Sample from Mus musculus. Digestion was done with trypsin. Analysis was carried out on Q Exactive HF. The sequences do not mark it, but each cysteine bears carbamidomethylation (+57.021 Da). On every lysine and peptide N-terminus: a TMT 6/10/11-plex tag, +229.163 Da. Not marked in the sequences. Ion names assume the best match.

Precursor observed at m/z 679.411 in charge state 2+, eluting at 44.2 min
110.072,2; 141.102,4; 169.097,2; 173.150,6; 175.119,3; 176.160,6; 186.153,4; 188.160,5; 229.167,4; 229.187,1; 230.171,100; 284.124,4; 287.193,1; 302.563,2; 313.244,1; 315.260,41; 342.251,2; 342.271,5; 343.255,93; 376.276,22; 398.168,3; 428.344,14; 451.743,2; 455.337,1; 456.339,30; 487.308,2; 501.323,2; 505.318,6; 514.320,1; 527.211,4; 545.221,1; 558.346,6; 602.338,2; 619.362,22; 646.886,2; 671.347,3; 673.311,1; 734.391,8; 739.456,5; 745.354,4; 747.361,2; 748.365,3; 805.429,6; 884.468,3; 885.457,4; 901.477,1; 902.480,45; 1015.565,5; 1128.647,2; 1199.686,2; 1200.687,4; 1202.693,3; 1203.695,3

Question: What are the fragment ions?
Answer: 376.276 -> y1; 505.318 -> y2; 619.362 -> y3; 734.391 -> y4; 805.429 -> y5; 902.480 -> y6; 451.743 -> y6^2+; 1015.565 -> y7; 343.255 -> b1; 456.339 -> b2; 739.456 -> b5; 487.308 -> y2-18; 602.338 -> y3-17; 884.468 -> y6-18; 885.457 -> y6-17; 315.260 -> a1; 428.344 -> a2; 141.102 -> internal PA-28; 169.097 -> internal PA; 284.124 -> internal PAD; 398.168 -> internal PADN; 527.211 -> internal PADNE; 230.171 -> whole tag

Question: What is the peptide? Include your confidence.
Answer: LIPADNEK
Probability correct: 99%
Not ruled out: nothing close